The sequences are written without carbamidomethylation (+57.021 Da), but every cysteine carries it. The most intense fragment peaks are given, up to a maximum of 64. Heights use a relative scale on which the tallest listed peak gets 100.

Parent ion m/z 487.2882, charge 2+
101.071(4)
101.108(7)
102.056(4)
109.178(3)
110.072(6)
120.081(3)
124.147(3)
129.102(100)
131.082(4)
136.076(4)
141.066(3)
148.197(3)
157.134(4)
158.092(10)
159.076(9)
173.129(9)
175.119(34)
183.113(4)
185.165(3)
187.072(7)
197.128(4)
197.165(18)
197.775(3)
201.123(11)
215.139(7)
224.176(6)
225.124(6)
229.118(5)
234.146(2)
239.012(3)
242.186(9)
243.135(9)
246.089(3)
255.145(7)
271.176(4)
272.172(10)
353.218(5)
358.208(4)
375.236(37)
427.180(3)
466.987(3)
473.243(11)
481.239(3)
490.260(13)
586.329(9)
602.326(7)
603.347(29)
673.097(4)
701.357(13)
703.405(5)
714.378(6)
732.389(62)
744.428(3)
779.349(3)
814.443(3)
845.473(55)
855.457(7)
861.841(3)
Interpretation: KLELDSIR (confident, 99%)
Molecular formula: C42H76N12O14
Share of listed intensity explained: 55%
Cleavages seen: 6 of 7
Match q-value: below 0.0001
Source protein: Pyruvate dehydrogenase E1 component (aceE, A0ABR4RFW5)
Location: 422-429
Organism: Bordetella bronchiseptica
Order taken from the database: S6-I7
Identified fragments:
101.071(4) none
101.108(7) a1
102.056(4) Imm-E
109.178(3) none
110.072(6) none
120.081(3) none
124.147(3) none
129.102(100) none
131.082(4) none
136.076(4) none
141.066(3) none
148.197(3) none
157.134(4) none
158.092(10) y1-NH3
159.076(9) none
173.129(9) int SI-CO
175.119(34) y1
183.113(4) int SI-H2O
185.165(3) none
187.072(7) none
197.128(4) none
197.165(18) none
197.775(3) none
201.123(11) int SI
215.139(7) int LE-CO
224.176(6) b2-H2O
225.124(6) int LE-H2O
229.118(5) int LD
234.146(2) b4-NH3(2+)
239.012(3) none
242.186(9) b2
243.135(9) int LE
246.089(3) none
255.145(7) none
271.176(4) y2-NH3
272.172(10) none
353.218(5) b3-H2O
358.208(4) y3-NH3
375.236(37) y3
427.180(3) none
466.987(3) none
473.243(11) none
481.239(3) none
490.260(13) y4
586.329(9) none
602.326(7) none
603.347(29) y5
673.097(4) none
701.357(13) none
703.405(5) none
714.378(6) y6-H2O
732.389(62) y6
744.428(3) none
779.349(3) none
814.443(3) none
845.473(55) y7
855.457(7) none
861.841(3) none

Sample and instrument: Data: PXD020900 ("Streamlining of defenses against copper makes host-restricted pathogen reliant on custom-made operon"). Taxon: Bordetella bronchiseptica. Experimental condition: material: cells; medium: Stainer-Scholte medium. Proteins were cut into peptides with trypsin. The mass spectrometer was Q Exactive.